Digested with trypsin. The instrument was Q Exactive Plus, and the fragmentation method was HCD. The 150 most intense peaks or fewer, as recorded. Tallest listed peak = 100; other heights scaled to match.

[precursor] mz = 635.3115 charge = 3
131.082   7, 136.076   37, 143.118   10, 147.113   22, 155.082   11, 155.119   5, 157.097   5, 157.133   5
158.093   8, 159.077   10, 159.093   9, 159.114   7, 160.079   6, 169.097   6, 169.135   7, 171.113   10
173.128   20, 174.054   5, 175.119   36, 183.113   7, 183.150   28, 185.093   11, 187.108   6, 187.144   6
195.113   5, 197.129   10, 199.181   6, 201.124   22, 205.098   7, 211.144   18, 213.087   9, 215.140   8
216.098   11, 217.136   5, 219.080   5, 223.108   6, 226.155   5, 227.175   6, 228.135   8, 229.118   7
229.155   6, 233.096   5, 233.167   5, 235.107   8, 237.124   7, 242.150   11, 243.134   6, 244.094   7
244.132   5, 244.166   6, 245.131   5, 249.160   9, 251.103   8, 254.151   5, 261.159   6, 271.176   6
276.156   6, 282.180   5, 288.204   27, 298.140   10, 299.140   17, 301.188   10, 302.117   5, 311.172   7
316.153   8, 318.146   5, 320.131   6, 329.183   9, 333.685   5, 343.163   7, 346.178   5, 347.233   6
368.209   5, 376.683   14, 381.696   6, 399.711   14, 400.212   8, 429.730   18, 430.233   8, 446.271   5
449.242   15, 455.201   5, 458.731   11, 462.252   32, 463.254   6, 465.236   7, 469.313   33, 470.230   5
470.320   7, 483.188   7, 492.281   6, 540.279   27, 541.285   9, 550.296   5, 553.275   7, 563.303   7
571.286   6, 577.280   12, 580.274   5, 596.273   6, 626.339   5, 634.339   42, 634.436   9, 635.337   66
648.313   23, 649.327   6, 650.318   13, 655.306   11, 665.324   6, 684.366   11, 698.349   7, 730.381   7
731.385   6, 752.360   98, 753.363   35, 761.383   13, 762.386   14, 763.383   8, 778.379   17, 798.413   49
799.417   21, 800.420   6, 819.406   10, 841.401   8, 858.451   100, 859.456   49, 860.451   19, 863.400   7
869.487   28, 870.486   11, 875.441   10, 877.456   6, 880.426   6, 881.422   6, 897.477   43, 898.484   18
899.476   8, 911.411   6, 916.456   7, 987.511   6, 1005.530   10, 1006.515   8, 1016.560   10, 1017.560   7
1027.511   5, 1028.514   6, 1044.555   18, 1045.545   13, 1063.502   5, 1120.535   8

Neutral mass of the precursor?
1902.913 Da, which is the difference m/z − 1.00728 multiplied by 3.

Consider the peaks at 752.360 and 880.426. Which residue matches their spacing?
Observed difference: 128.066. Matching residue: glutamine (Q). Residue mass: 128.059.

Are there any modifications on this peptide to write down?
No, none.

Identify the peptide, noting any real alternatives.
MTSYIIDSLQPDTTYR (prob. 99%)

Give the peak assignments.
{"175.119": "y1", "540.279": "y4", "655.306": "y5", "752.360": "y6", "376.683": "y6^2+", "880.426": "y7", "233.096": "b2", "320.131": "b3", "483.188": "b4", "596.273": "b5", "911.411": "b8", "158.093": "y1-17", "863.400": "y7-17", "1063.502": "y9-17", "302.117": "b3-18", "205.098": "a2", "298.140": "IDS-18 internal", "311.172": "SLQ-18 internal", "316.153": "IDS internal", "329.183": "SLQ internal", "465.236": "TSYI internal", "136.076": "imm(Y)", "541.285": "y4 isotope", "753.363": "y6 isotope", "881.422": "y7 isotope"}
Likely interfering peptide: YYSPPPINGPGPDFDLR (3+, m/z 635.65): y2 288.204, y4 550.296, y5 665.324, y7 819.406, y8 916.456